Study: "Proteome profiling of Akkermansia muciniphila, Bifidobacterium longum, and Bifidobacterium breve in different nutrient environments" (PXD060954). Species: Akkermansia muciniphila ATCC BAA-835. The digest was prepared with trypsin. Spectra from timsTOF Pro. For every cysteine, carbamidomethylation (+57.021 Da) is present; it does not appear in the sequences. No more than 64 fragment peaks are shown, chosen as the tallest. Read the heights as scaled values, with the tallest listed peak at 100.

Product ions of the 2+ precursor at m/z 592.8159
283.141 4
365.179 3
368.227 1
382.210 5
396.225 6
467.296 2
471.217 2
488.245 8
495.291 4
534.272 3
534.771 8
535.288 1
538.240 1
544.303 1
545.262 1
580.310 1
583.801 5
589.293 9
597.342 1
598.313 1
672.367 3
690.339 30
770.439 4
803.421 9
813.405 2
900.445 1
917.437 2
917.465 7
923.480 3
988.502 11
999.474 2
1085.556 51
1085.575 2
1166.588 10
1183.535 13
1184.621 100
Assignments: 488.245: y4, 589.293: y5 +T, 690.339: y6 +T, 803.421: y7 +L, 917.465: y8 +N, 988.502: y9 +A, 1085.556: y10 +P, 382.210: b4, 495.291: b5 +L, 923.480: b9, 471.217: y4-NH3, 900.445: y8-NH3, 534.272: y10-H2O^2+, 534.771: y10-NH3^2+, 365.179: b4-NH3, 467.296: a5, 1184.621: prec, 283.141: int PAN, 396.225: int PANL, 598.313: int PANLTT
Interpretation: VPANLTTPESR, 0.99
Elemental formula: C50H85N15O18
Explained intensity: 84%
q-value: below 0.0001
Protein: Sodium ion-translocating decarboxylase, beta subunit (Amuc_0204, B2UM99)
Position in protein: 107-117
Organism: Akkermansia muciniphila